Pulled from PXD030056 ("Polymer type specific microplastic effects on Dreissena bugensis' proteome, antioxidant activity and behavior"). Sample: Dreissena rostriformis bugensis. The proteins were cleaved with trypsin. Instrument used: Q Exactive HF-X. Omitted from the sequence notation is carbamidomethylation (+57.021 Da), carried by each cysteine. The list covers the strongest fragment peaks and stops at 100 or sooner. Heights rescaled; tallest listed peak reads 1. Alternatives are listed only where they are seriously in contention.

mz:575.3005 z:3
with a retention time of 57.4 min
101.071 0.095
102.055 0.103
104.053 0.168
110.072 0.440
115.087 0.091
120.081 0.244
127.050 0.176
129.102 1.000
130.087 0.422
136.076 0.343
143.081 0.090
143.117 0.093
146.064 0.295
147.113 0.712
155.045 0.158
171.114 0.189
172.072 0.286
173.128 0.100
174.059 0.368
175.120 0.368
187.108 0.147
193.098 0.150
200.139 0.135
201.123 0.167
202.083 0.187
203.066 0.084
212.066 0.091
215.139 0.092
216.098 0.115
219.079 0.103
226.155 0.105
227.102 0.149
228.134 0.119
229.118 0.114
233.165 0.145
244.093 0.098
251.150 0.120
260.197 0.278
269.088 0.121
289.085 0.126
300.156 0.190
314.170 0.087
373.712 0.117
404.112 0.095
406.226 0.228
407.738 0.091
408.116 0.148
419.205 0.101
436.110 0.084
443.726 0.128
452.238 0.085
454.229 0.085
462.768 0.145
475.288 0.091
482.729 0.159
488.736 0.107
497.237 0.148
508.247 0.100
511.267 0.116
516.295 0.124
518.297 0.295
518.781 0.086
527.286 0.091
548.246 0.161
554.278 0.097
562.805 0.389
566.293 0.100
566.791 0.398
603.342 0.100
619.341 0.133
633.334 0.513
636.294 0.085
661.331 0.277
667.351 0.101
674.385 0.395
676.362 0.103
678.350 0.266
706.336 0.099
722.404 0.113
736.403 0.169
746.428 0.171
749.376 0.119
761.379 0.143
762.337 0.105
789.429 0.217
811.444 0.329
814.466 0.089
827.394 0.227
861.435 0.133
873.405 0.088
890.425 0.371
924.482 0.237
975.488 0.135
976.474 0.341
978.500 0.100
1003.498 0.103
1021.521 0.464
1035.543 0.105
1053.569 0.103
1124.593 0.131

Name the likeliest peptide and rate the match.
GNNSNLAELHAQSAGLK (highly likely)

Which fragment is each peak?
* 101.071 = imm(Q)
* 102.055 = imm(E)
* 110.072 = imm(H)
* 129.102 = y1-H2O
* 130.087 = y1-NH3
* 147.113 = y1
* 155.045 = b2-NH3
* 172.072 = b2
* 216.098 = internal-SAG
* 260.197 = y2
* 269.088 = b3-NH3
* 314.170 = internal-LAE
* 406.226 = y8²⁺
* 462.768 = y9²⁺
* 475.288 = y5
* 518.781 = y10-NH3²⁺
* 527.286 = y10²⁺
* 562.805 = y11²⁺
* 603.342 = y6
* 619.341 = y12²⁺
* 674.385 = y7
* 676.362 = y13²⁺
* 811.444 = y8
* 1035.543 = y10-H2O
* 1053.569 = y10
* 1124.593 = y11

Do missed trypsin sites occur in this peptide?
The peptide contains none.

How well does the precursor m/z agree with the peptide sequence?
The calculated m/z is 575.2956, so the error is +8.6 ppm.

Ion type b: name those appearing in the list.
b2.

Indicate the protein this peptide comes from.
Acyl-coenzyme A oxidase (DPMN_128304, A0A9D4JVL9, Dreissena polymorpha), residues 333 to 349.